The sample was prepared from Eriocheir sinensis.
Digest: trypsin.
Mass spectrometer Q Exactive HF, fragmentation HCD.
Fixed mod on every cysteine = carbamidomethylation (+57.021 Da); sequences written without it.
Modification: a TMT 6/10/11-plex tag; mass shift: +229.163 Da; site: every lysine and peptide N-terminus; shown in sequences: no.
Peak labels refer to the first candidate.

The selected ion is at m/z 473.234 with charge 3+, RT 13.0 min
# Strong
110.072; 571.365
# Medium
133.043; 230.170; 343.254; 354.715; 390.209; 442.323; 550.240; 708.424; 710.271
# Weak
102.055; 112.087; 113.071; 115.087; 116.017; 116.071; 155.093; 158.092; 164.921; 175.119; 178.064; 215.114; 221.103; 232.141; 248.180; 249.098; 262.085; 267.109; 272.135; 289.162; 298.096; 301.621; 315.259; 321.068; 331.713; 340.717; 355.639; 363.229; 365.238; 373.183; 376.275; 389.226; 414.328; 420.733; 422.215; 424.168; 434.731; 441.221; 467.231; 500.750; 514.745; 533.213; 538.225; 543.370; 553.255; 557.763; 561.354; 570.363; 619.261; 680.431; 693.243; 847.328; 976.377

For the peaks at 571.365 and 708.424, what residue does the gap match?
Spacing 137.059 -> histidine (H), residue mass 137.059.

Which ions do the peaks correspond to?
- imm E, 102.06
- imm H, 110.07
- imm R-NH3, 112.09
- imm C(cam), 133.04
- y1-NH3, 158.09
- y1, 175.12
- y2-NH3, 215.11
- cleaved tag, 230.17
- y2, 232.14
- internal CT, 262.09
- y5-NH3^2, 267.11
- y3-NH3, 272.14
- y3, 289.16
- internal HC, 298.10
- a1, 315.26
- internal CC, 321.07
- b1, 343.25
- b4^2, 354.72
- y6^2, 355.64
- y4-NH3, 373.18
- y4, 390.21
- a2, 414.33
- y7^2, 424.17
- b5^2, 434.73
- b2, 442.32
- parent-H2O^3, 467.23
- b6^2, 514.75
- y5-NH3, 533.21
- y9^2, 538.23
- a3, 543.37
- y5, 550.24
- b3, 571.37
- a4, 680.43
- y6-NH3, 693.24
- b4, 708.42
- y6, 710.27
- y7, 847.33
- y8, 976.38

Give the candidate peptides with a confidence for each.
1. LVEHCCTGGR, probability 0.99

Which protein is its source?
Carboxypeptidase (E3TGS7), residues 229 to 238 (shared; other genes: 1).

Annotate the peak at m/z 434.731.
The signal at m/z 434.731 is annotated b5^2: the first 5 residues (LVEHC), charge 2+.

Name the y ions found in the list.
y1, y2, y3, y4, y5, y6, y7, y8 and y9.

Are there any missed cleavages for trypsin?
It has none.